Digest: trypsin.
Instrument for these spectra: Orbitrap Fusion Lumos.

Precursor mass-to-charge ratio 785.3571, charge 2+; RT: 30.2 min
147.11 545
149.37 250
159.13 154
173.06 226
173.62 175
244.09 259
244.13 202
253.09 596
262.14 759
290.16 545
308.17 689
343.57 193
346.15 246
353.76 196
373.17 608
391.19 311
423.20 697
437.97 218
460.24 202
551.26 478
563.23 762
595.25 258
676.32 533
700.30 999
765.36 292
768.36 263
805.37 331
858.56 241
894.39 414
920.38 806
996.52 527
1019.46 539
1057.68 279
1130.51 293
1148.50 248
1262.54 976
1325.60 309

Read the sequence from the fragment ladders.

Since the precursor at m/z 785.3571 has charge 2+, its neutral mass is 1568.700 Da.

y fragments, read from the C-terminus, starting with one water and one proton (19.018):
y1 147.11: +128.09 = K
y2 262.14: +115.03 = D
y3 391.19: +129.05 = E
y5 563.23: +172.04 = tentatively D + G, order unknown
y6 676.32: +113.09 = L/I
y7 805.37: +129.05 = E
y8 920.38: +115.01 = D
y9 1019.46: +99.08 = V
y11 1262.54: +243.08 = tentatively D + Q, or E + N, order unknown
The gap from the last y ion to the whole peptide (MH+) is 307.17, which corresponds to a stretch that the mass alone does not identify

b-ion ladder, read starting at the N-terminus, from a single proton (1.007):
b ion 308.17: +307.16 = a stretch that the mass alone does not identify
b ion 423.20: +115.03 = D
b ion 551.26: +128.06 = Q
b ion 765.36: +214.10 = tentatively D + V, order unknown
b ion 894.39: +129.03 = E

These steps get as far as [307.16]DQVDEL[172.04]EDK, leaving the gaps open. L = Leu or Ile.

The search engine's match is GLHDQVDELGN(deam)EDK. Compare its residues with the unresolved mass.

GLH accounts for the 307.16 gap (calc. 307.164).
GN(deam) accounts for the 172.04 gap (calc. 172.048).
Total: 1568.695 Da calculated, 1568.700 Da from the precursor.

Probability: 0.98
Assigned peaks: y1 at 147.11; int(GN(deam)) at 173.06; int(DQ) at 244.09; y2-H2O at 244.13; int(HD) at 253.09; y2 at 262.14; b3-H2O at 290.16; b3 at 308.17; y3-H2O at 373.17; y3 at 391.19; b4 at 423.20; b5 at 551.26; y5 at 563.23; y6 at 676.32; y12²⁺ at 700.30; b7 at 765.36; y7 at 805.37; b8 at 894.39; y8 at 920.38; y9 at 1019.46; y11 at 1262.54